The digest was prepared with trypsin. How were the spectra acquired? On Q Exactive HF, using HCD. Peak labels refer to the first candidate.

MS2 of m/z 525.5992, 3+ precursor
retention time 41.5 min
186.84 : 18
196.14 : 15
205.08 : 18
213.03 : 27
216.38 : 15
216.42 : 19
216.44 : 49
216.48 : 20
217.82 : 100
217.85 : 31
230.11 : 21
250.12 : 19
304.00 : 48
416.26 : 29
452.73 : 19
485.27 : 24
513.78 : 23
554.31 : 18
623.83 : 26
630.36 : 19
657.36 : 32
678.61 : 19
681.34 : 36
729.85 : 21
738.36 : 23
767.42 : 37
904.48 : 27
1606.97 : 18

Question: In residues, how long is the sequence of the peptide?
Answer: 13 residues.

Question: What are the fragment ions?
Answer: 767.42 -> y6, 681.34 -> y11++, 416.26 -> y3, 904.48 -> y7, 623.83 -> y10++, 738.36 -> y12++, 729.85 -> y12-NH3++, 630.36 -> y5

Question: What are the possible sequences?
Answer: VNDGVWHHVDIQR
Certainty: 0.99
Competing matches: none

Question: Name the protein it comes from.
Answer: Neurexin-3b (nrxn3b, A1XQY1), residues 548 to 560.